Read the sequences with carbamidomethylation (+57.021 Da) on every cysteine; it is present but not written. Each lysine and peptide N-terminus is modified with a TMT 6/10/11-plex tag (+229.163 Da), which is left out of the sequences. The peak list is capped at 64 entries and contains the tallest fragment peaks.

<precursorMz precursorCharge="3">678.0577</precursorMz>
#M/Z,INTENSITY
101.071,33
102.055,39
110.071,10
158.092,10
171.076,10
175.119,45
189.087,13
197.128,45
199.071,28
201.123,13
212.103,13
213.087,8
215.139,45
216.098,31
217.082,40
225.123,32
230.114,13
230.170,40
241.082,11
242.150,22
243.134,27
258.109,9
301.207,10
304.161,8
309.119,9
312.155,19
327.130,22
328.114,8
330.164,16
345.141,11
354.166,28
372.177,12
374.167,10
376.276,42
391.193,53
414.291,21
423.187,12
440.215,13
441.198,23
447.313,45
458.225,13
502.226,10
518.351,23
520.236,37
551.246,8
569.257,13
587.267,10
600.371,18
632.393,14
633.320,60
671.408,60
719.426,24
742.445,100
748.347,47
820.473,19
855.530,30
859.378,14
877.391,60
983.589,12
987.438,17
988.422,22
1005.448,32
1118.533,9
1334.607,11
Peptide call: AIWAALQTQTSNAAK
Assignment confidence: 0.99
Lower-ranked matches: none
Formula: C85[13C]8H152N22[15N]2O26
Theoretical neutral mass: 2031.1519 Da
Intensity explained: 32%
Bonds covered: 13 of 14
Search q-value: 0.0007
Species: Homo sapiens
Neutral mass: 2031.151 Da
Order taken from the database: T8-Q9
Marked peaks:
y1: 376.276
y2: 447.313
y3: 518.351
y4: 632.393
y5: 719.426
y6: 820.473
b1: 301.207
b2: 414.291
b3: 600.371
b4: 671.408
b5: 742.445
b6: 855.530
b7: 983.589
TSNA internal: 374.167
imm(Q): 101.071
intact tag: 230.170

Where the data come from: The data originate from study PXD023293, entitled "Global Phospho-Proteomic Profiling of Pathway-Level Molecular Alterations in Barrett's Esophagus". Derived from Homo sapiens. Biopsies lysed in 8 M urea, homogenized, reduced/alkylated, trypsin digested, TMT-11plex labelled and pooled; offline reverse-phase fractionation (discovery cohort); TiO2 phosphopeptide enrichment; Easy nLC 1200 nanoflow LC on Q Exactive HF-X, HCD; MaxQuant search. Conditions of this sample: material: esophageal biopsy; multiplexed: Barrett's esophagus, paired adjacent normal and non-Barrett's control biopsies. Protease: trypsin. Acquired on Q Exactive HF-X. Fragment peaks have been charge-reduced to 1+ wherever their charge could be determined.